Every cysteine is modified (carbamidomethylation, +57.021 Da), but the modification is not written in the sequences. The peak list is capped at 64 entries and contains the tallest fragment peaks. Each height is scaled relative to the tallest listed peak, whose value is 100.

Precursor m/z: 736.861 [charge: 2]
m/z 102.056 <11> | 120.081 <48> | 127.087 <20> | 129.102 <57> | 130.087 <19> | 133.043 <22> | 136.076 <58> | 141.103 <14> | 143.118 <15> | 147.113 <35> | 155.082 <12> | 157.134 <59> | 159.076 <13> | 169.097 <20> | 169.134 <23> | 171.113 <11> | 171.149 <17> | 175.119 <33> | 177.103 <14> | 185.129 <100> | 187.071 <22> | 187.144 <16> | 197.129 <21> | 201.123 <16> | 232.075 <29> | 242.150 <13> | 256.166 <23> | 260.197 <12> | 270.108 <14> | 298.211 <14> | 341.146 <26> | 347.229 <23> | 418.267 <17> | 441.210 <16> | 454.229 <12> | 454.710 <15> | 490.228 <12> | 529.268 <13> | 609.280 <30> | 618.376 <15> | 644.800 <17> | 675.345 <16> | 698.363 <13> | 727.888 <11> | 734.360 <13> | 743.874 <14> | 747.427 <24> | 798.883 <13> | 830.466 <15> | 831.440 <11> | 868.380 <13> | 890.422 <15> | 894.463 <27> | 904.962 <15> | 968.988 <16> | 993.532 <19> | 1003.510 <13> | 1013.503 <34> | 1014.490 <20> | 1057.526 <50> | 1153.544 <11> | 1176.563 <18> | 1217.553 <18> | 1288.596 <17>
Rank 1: LAACYM[+15.9949]ESLASLK
Chance of being right: 0.99
PTMs: oxidation on M6 | Theoretical neutral mass: 1471.7051 Da | Bond coverage: 10 of 12 | Precursor neutral mass: 1471.707 Da
Interpreted peaks:
147.113: y1
260.197: y2
347.229: y3
418.267: y4
618.376: y6
747.427: y7
894.463: y8
1057.526: y9
529.268: y9²⁺
1217.553: y10
609.280: y10²⁺
1288.596: y11
644.800: y11²⁺
185.129: b2
256.166: b3
129.102: y1-H2O
130.087: y1-NH3
830.466: y8-CH4SO
993.532: y9-CH4SO
157.134: a2
159.076: internal AS
201.123: internal SL
232.075: internal AC
102.056: immonium E
133.043: immonium C(cam)
136.076: immonium Y

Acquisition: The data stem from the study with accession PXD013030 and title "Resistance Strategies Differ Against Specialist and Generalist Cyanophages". The sample: organism: Synechococcus; treatment: cyanophage infection. Cleaved with trypsin. For these measurements the instrument was Q Exactive and fragmentation was done by HCD.